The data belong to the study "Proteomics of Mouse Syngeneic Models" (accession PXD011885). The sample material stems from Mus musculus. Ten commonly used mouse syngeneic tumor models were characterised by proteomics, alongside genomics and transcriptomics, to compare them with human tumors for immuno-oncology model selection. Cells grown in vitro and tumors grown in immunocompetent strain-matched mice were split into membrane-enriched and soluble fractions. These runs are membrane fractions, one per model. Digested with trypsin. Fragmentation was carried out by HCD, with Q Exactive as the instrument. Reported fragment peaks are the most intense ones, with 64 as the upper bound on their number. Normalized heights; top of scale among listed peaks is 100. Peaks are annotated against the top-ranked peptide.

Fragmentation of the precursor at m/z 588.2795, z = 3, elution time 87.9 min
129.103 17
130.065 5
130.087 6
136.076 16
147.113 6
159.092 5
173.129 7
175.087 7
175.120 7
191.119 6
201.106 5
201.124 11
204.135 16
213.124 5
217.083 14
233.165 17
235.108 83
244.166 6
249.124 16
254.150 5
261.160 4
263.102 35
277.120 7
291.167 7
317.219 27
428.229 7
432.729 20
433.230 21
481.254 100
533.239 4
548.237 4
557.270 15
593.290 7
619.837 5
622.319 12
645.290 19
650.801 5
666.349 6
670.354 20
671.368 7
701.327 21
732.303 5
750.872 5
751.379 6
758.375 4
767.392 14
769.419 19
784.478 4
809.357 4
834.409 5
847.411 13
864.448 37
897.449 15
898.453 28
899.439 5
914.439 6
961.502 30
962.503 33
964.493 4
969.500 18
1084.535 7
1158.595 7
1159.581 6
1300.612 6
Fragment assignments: 147.11 y1 | 204.14 y2 | 291.17 y3 | 428.23 y4 | 557.27 y5 | 670.35 y6 | 769.42 y7 | 898.45 y8 | 969.50 y9 | 1084.54 y10 | 593.29 y11++ | 1300.61 y12 | 650.80 y12++ | 701.33 y13++ | 750.87 y14++ | 263.10 b2 | 129.10 y1-H2O | 130.09 y1-NH3 | 235.11 a2 | 751.38 y14++ iso1
Candidate: DFVTDTDAEVLEHSGK
Confidence: 0.99
Other contenders: nothing close
Formula: C75H115N19O30 | Calculated mass: 1761.8057 Da | Mass error: +6.2 ppm | Intensity explained: 37% | Backbone bonds with an ion: 14 of 15 | Taxon: Mus musculus